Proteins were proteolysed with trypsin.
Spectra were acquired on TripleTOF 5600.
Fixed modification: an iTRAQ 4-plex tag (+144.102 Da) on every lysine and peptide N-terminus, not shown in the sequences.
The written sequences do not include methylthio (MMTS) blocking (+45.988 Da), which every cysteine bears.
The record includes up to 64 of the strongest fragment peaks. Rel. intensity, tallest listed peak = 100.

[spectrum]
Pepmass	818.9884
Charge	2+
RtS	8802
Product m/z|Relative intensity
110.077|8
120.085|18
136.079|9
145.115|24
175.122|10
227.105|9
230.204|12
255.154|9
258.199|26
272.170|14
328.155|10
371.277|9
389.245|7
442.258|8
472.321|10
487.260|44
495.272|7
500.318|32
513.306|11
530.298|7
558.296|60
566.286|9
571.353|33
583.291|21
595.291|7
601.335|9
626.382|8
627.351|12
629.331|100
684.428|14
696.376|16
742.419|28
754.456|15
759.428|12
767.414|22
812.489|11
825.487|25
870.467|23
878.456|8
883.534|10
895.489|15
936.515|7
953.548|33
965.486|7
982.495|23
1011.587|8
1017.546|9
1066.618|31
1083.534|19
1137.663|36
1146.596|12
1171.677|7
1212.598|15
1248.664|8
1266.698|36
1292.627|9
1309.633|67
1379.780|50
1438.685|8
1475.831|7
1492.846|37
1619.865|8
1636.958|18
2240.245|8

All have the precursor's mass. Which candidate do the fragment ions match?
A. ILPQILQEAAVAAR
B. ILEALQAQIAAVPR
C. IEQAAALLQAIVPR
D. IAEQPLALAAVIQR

The peptide is ILEALQAQIAAVPR (B). Matched b and y fragment ions: 4 for A, 17 for B, 3 for C and 2 for D.

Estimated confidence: 99%
Interpreted peaks:
175.12: y1
272.17: y2
371.28: b2
472.32: a3
500.32: b3
513.31: y5
571.35: b4
626.38: y6
684.43: b5
754.46: y7
812.49: b6
825.49: y8
883.53: b7
936.52: y9-NH3
953.55: y9
1011.59: b8
1066.62: y10
1137.66: y11
1266.70: y12
1379.78: y13
Looks chimeric with: LNDAALQFEPETSQALGFGFR/3 at m/z 819.08, with b3 487.26, b4 558.30, y5 583.29, b5 629.33, y6 696.38, b6 742.42, y7 767.41, b7 870.47, y9 982.50, b8 1017.55, y11 1212.60, y13 1438.69